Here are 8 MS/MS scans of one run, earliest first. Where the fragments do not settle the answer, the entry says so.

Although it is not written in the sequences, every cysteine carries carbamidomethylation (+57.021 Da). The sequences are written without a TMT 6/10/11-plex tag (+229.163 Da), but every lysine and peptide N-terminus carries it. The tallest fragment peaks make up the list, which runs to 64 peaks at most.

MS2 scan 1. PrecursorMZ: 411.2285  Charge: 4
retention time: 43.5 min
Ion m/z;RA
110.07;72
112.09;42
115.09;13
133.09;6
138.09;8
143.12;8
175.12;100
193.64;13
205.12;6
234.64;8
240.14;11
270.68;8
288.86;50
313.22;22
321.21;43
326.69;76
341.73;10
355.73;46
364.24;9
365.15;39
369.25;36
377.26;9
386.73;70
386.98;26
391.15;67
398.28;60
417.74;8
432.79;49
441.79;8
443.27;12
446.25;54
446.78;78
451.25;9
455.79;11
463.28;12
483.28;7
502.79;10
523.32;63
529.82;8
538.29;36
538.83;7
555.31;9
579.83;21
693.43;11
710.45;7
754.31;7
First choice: RPGIGLS[+79.9663]PSHRR (98%)
Matched peaks:
ion	m/z
y1	175.12
y3^2+	234.64
y4	555.31
y5^2+	326.69
b1^2+	193.64
b3^2+	270.68
b5	710.45
b5^2+	355.73
y3-NH3	451.25
y4-NH3	538.29
y7-H3PO4^2+	417.74
y8-H3PO4^2+	446.25
y9-H3PO4^2+	502.79
y11-H3PO4^2+	579.83
b3-NH3	523.32
b5-NH3	693.43
b7-H3PO4^2+	446.78
b9-H3PO4^2+	538.83
precursor-H3PO4^4+	386.73
imm(H)	110.07
imm(R-NH3)	112.09
precursor-H3PO4^4+ isotope	386.98

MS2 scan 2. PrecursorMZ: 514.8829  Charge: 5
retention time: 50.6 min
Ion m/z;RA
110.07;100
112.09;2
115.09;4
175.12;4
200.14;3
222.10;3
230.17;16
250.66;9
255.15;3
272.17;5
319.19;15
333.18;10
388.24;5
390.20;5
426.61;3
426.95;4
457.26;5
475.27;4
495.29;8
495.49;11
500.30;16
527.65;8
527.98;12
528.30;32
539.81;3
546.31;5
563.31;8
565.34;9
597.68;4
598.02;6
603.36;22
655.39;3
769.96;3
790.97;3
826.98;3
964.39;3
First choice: SAS[+79.9663]AHNLSSEKKPGHPR (80%); SASAHNLSS[+79.9663]EKKPGHPR (5%); SASAHNLS[+79.9663]SEKKPGHPR (5%)
The doubt is over which residue is modified.
Matched peaks, assuming the first:
ion	m/z
y1	175.12
y2	272.17
y5	563.31
y7^3+	426.61
y10^2+	790.97
y10^3+	527.65
y11^3+	565.34
y12^3+	603.36
b2	388.24
y2-NH3	255.15
b3-H3PO4	457.26
b4-H3PO4	528.30
b5-H3PO4^2+	333.18
b6-H3PO4^2+	390.20
precursor-H3PO4^5+	495.29
imm(H)	110.07
imm(R-NH3)	112.09
intact tag	230.17
y7^3+ isotope	426.95
precursor-H3PO4^5+ isotope	495.49
y10^3+ isotope	527.98

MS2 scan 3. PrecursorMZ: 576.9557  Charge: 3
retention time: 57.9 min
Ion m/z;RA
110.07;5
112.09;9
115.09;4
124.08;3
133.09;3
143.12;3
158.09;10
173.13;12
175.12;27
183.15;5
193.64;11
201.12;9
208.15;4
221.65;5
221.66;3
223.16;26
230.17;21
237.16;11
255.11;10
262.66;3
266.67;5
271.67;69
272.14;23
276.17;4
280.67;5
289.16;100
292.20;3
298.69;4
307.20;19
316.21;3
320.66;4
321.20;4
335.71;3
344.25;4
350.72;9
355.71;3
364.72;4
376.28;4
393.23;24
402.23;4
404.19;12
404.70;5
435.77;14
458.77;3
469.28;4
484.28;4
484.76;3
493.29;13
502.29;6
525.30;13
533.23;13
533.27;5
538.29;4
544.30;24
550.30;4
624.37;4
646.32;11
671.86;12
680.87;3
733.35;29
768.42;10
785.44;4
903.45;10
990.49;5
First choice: RSS[+79.9663]VSGISLEDNR (95%)
Matched peaks:
ion	m/z
y1	175.12
y2	289.16
y3	404.19
y4	533.23
y5	646.32
y6	733.35
y8	903.45
y9	990.49
b1^2+	193.64
b2^2+	237.16
b3^2+	320.66
y1-NH3	158.09
y2-NH3	272.14
b3-H3PO4^2+	271.67
b4-H3PO4^2+	321.20
b5-H3PO4^2+	364.72
b5-H2O^2+	404.70
b6-H3PO4	785.44
b6-H3PO4^2+	393.23
b8-H3PO4^2+	493.29
b8-H2O^2+	533.27
b11-H3PO4^2+	671.86
precursor-H3PO4^3+	544.30
int IS-CO	173.13
int IS	201.12
imm(R-NH3)	112.09
intact tag	230.17

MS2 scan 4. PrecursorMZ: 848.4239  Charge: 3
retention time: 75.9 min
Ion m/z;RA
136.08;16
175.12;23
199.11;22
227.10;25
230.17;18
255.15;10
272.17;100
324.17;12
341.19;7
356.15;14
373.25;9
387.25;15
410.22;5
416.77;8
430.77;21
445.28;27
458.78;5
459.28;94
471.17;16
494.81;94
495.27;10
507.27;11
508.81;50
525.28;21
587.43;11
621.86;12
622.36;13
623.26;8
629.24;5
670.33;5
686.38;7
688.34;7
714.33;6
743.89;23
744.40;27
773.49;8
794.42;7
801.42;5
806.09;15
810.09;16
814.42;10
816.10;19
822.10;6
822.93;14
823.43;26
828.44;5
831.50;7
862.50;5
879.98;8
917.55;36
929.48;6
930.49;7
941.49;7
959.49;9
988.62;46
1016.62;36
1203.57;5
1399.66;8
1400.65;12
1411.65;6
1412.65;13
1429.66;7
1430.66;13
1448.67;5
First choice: KGESGVPEEDTGLYPSS[+79.9663]PR (98%)
Matched peaks:
ion	m/z
y1	175.12
y2	272.17
y5	623.26
b1	587.43
b3	773.49
b3^2+	387.25
b4^2+	430.77
b5	917.55
b5^2+	459.28
b6	1016.62
b6^2+	508.81
b8^2+	621.86
b9^2+	686.38
b10^2+	743.89
b11^2+	794.42
b12^2+	822.93
y2-NH3	255.15
y3-H3PO4	341.19
y5-H3PO4	525.28
y6-H3PO4	688.34
y7-H3PO4	801.42
y9-H3PO4	959.49
y11-H3PO4	1203.57
y13-H3PO4	1429.66
b12-NH3^2+	814.42
a6	988.62
int PE-CO	199.11
int PE	227.10
int PEE	356.15
int PEED	471.17
int PEEDTG	629.24
imm(Y)	136.08
intact tag	230.17
b8^2+ isotope	622.36
b10^2+ isotope	744.40
b12^2+ isotope	823.43

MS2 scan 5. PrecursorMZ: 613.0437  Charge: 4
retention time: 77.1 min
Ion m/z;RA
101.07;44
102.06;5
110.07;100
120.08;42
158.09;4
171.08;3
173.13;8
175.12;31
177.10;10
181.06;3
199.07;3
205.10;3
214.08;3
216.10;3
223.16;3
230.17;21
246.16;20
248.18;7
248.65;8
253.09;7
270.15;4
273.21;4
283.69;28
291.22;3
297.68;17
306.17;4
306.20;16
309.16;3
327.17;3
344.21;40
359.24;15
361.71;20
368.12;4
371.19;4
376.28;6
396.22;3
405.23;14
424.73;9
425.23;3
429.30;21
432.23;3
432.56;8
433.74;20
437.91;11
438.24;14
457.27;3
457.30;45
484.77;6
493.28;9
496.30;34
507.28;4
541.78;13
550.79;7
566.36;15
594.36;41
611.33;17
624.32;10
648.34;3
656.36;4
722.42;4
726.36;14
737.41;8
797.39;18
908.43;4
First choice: NLHQSGFSLSGS[+79.9663]QADDHIAR (40%); NLHQSGFSLS[+79.9663]GSQADDHIAR (40%); NLHQSGFS[+79.9663]LSGSQADDHIAR (15%); NLHQS[+79.9663]GFSLSGSQADDHIAR (5%)
The doubt is over which residue is modified.
Matched peaks, assuming the first:
ion	m/z
y1	175.12
y2	246.16
y3	359.24
y4	496.30
y4^2+	248.65
y5	611.33
y5^2+	306.17
y6	726.36
y7	797.39
y8^3+	309.16
b1	344.21
b2	457.30
b3	594.36
b3^2+	297.68
b4	722.42
b4^2+	361.71
b5^2+	405.23
b6^2+	433.74
b7^2+	507.28
b8^2+	550.79
y1-NH3	158.09
y8-NH3	908.43
b5-H2O^2+	396.22
b6-H2O^2+	424.73
b6-NH3^2+	425.23
b8-H2O^2+	541.78
a2	429.30
a3	566.36
int GF-CO	177.10
int GF	205.10
int QS	216.10
int DH	253.09
int DDH	368.12
imm(Q)	101.07
imm(H)	110.07
imm(F)	120.08
intact tag	230.17

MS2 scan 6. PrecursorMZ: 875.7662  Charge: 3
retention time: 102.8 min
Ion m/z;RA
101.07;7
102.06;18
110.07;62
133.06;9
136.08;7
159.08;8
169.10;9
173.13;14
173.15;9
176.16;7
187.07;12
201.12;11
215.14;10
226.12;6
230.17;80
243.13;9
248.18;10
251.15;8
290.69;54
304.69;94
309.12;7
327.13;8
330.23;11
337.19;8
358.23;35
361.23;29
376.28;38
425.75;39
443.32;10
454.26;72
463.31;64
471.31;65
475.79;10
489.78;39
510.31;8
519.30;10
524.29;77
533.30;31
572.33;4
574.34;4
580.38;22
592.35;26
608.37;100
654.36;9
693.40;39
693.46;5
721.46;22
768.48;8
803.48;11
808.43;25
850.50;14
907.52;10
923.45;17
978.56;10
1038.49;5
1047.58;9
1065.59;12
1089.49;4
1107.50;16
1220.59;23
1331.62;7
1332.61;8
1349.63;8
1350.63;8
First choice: QLHIEGASLELS[+79.9663]DDDTESK (99%)
Matched peaks:
ion	m/z
y1	376.28
y2	463.31
y3	592.35
y4	693.40
y5	808.43
y6	923.45
y7	1038.49
b1	358.23
b2	471.31
b3	608.37
b3^2+	304.69
b4	721.46
b4^2+	361.23
b5	850.50
b5^2+	425.75
b6	907.52
b6^2+	454.26
b7	978.56
b7^2+	489.78
b8	1065.59
b8^2+	533.30
b10^2+	654.36
y3-H2O	574.34
y8-H3PO4	1107.50
y9-H3PO4	1220.59
y10-H3PO4	1349.63
b8-H2O	1047.58
b8-H2O^2+	524.29
a1	330.23
a2	443.32
a3	580.38
int AS	159.08
int SL-CO	173.13
int EG	187.07
int SL	201.12
int IE-CO	215.14
int IE	243.13
int LH	251.15
imm(Q)	101.07
imm(E)	102.06
imm(H)	110.07
intact tag	230.17
y10-H3PO4 isotope	1350.63

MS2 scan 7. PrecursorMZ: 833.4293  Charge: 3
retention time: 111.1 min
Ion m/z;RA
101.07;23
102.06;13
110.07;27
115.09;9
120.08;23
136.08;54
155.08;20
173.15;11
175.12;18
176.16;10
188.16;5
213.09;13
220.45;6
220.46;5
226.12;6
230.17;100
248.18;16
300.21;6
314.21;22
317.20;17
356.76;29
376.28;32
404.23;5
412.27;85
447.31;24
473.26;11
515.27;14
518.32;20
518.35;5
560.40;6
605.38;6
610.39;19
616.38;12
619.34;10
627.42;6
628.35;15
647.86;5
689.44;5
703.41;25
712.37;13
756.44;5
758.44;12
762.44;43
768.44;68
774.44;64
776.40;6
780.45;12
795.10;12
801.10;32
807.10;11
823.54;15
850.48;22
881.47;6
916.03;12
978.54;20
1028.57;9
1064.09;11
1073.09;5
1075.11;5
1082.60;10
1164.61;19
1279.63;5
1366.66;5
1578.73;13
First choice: RLQIT[+79.9663]PDSNGEQFSSLIQR (99%)
Matched peaks:
ion	m/z
y1	175.12
y5	616.38
y6	703.41
y7	850.48
y8	978.54
y10	1164.61
b3	627.42
b3^2+	314.21
b3-NH3	610.39
b5-H3PO4	823.54
b5-H3PO4^2+	412.27
b7-H3PO4^2+	518.32
imm(Q)	101.07
imm(E)	102.06
imm(F)	120.08
intact tag	230.17

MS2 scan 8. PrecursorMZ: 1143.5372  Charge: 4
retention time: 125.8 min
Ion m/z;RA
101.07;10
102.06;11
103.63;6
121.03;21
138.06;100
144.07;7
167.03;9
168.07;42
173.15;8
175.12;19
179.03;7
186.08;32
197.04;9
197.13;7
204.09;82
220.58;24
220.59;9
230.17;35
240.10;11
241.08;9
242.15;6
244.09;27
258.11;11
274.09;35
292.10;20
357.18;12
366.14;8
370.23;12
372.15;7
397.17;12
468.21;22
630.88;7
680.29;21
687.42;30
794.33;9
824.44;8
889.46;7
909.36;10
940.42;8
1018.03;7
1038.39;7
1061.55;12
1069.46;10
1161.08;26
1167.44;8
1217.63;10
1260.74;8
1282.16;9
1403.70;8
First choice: S[+79.9663]APDGGDEETQEQLQDQIAESGSIEEEEKTDNATLLR (90%)
Matched peaks:
ion	m/z
y1	175.12
y6	687.42
y9	1260.74
y9^2+	630.88
y12^2+	824.44
y19^2+	1161.08
y20^2+	1217.63
b1	397.17
b2	468.21
b4	680.29
b6	794.33
b7	909.36
b8	1038.39
b9	1167.44
b2-H3PO4	370.23
b8-H3PO4	940.42
b9-H3PO4	1069.46
int LQD	357.18
int QDQ	372.15
imm(Q)	101.07
imm(E)	102.06
intact tag	230.17

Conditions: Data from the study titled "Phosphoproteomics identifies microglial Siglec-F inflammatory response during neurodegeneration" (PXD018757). Taxonomy: Mus musculus. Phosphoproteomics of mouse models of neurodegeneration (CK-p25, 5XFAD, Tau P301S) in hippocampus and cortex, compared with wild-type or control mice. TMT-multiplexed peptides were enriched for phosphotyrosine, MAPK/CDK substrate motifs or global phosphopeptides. The sample: method: TMT labelled, phosphopeptide enrichment, LC-MS/MS. Protease used: trypsin. MS2 fragmentation method: HCD.